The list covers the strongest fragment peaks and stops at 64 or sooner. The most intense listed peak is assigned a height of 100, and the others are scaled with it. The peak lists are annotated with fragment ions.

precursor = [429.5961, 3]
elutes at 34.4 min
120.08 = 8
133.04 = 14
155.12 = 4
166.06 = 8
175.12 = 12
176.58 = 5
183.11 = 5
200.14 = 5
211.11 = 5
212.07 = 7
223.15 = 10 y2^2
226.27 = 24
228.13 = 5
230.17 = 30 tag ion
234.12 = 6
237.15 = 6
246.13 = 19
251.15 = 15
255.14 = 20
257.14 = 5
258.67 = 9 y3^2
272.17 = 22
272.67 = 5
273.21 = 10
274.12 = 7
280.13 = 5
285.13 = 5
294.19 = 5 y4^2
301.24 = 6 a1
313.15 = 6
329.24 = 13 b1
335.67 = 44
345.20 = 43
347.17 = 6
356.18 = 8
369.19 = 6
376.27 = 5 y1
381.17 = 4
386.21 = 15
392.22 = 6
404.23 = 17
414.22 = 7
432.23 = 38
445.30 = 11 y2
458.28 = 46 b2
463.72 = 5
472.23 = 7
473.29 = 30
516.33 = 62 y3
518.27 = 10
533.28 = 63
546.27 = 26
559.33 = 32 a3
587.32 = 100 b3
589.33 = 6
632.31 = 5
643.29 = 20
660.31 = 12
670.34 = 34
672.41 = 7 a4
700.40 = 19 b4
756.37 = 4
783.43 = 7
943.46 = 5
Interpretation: (+229.16)-VEEIAAS(-18.01)K(+229.16)
Confidence: fairly high
Formula: C52[13C]8H101N11[15N]2O17 | Calculated monoisotopic mass: 1285.7647 Da | Error: +1.3 ppm | Matched intensity: 35% | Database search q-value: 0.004 | Protein match: Large ribosomal subunit protein eL20 (RPL18A, Q02543) | Residues: 129-136 | Protein's organism: Homo sapiens | Neutral mass: 1285.766 Da | Residues the ladder does not order: none

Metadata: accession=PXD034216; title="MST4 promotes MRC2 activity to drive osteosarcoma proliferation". The analysed material came from Homo sapiens. Conditions of this sample: strain: SaOS-2; material: osteosarcoma cells; tmt mix: MST4 overexpression and empty vector control, three replicates each. Digestion enzyme: trypsin. Run on Orbitrap Fusion, fragmented with HCD.